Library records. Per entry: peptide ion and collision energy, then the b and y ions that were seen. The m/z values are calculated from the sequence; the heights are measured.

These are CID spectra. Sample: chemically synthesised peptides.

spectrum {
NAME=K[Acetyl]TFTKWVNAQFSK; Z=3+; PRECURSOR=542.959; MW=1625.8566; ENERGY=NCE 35
|mz|relative abundance %|Annotation|
|---|---|---|
|234.1448|2|y2|
|272.1605|11|b2|
|290.6581|1|y5 2+|
|324.6894|2|b5 2+|
|347.6796|3|y6 2+|
|381.2133|8|y3|
|397.2138|7|y7 2+|
|417.7291|13|b6 2+|
|419.2289|4|b3|
|467.2633|16|b7 2+|
|490.2534|11|y8 2+|
|509.2718|13|y4|
|520.2766|7|b4|
|524.2847|22|b8 2+|
|554.3009|7|y9 2+|
|559.8033|3|b9 2+|
|580.3090|17|y5|
|604.8248|15|y10 2+|
|623.8326|3|b10 2+|
|648.3715|7|b5|
|678.3589|100|y11 2+|
|694.3519|65|y6|
|697.3668|4|b11 2+|
|728.8828|24|y12 2+|
|740.8828|8|b12 2+|
|793.4203|12|y7|
|834.4509|16|b6|
|933.5193|4|b7|
|979.4996|5|y8|
}

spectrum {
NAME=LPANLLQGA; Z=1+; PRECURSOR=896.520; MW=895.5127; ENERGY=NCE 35
|mz|relative abundance %|Annotation|
|---|---|---|
|388.2191|1|y4|
|396.2242|18|b4|
|501.3031|2|y5|
|509.3082|42|b5|
|615.3461|4|y6|
|622.3923|38|b6|
|686.3832|5|y7|
|750.4509|100|b7|
|783.4359|14|y8|
|807.4723|26|b8|
}

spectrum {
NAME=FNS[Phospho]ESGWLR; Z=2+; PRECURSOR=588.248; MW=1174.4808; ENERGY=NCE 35
|mz|relative abundance %|Annotation|
|---|---|---|
|175.1190|17|y1|
|262.1186|70|b2|
|288.2030|61|y2|
|309.6715|5|y5 2+|
|374.1928|2|y6 2+|
|429.1170|21|b3|
|457.6920|8|y7 2+|
|474.2823|26|y3|
|514.7135|23|y8 2+|
|531.3038|100|y4|
|558.1595|27|b4|
|618.3358|94|y5|
|645.1916|9|b5|
|702.2131|7|b6|
|747.3784|42|y6|
|888.2924|6|b7|
|914.3768|64|y7|
|1001.3765|9|b8|
|1028.4197|11|y8|
}

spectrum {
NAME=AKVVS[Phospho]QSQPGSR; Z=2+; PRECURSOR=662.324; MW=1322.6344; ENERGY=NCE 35
|mz|relative abundance %|Annotation|
|---|---|---|
|200.1394|3|b2|
|299.2078|6|b3|
|319.1725|1|y3|
|380.1908|6|y7 2+|
|398.2762|9|b4|
|416.2252|100|y4|
|544.2838|8|y5|
|562.7584|10|y10 2+|
|565.2745|4|b5|
|575.2686|1|b11 2+|
|626.8059|4|y11 2+|
|631.3158|41|y6|
|759.3744|9|y7|
|780.3652|3|b7|
|908.4237|35|b8|
|926.3727|10|y8|
|1025.4412|3|y9|
|1062.4979|2|b10|
|1124.5095|7|y10|
|1149.5300|3|b11|
}

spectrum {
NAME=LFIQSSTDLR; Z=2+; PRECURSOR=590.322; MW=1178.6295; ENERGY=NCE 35
|mz|relative abundance %|Annotation|
|---|---|---|
|175.1190|6|y1|
|261.1598|54|b2|
|288.2030|44|y2|
|296.1585|1|y5 2+|
|374.2438|21|b3|
|403.2299|8|y3|
|403.7038|7|y7 2+|
|460.2458|76|y8 2+|
|502.3024|28|b4|
|504.2776|24|y4|
|533.7800|28|y9 2+|
|676.3665|8|b6|
|678.3417|100|y6|
|777.4141|6|b7|
|806.4003|78|y7|
|892.4411|25|b8|
|919.4843|72|y8|
|1005.5251|7|b9|
|1066.5527|3|y9|
}

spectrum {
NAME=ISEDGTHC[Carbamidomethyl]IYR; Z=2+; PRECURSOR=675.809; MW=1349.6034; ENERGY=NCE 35
|mz|relative abundance %|Annotation|
|---|---|---|
|201.1234|3|b2|
|330.1660|2|b3|
|338.1823|17|y2|
|374.6816|9|y5 2+|
|425.2054|3|y6 2+|
|445.1929|12|b4|
|450.6794|1|b8 2+|
|451.2664|12|y3|
|453.7162|30|y7 2+|
|502.2144|6|b5|
|511.2296|30|y8 2+|
|575.7509|36|y9 2+|
|588.7531|4|b10 2+|
|603.2620|3|b6|
|611.2970|47|y4|
|619.2670|100|y10 2+|
|740.3210|11|b7|
|748.3559|45|y5|
|849.4036|12|y6|
|900.3516|8|b8|
|906.4250|53|y7|
|1013.4357|12|b9|
|1021.4520|21|y8|
|1150.4946|13|y9|
|1176.4990|10|b10|
|1237.5266|5|y10|
}

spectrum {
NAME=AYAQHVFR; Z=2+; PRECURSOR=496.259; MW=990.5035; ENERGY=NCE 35
|mz|relative abundance %|Annotation|
|---|---|---|
|175.1190|13|y1|
|235.1077|49|b2|
|279.6610|14|y4 2+|
|306.1448|18|b3|
|322.1874|48|y2|
|335.6690|4|b6 2+|
|343.6903|6|y5 2+|
|379.2088|96|y6 2+|
|409.2032|1|b7 2+|
|421.2558|38|y3|
|434.2034|7|b4|
|460.7405|46|y7 2+|
|558.3147|97|y4|
|571.2623|19|b5|
|670.3307|34|b6|
|686.3733|49|y5|
|757.4104|100|y6|
|817.3992|16|b7|
|920.4737|1|y7|
}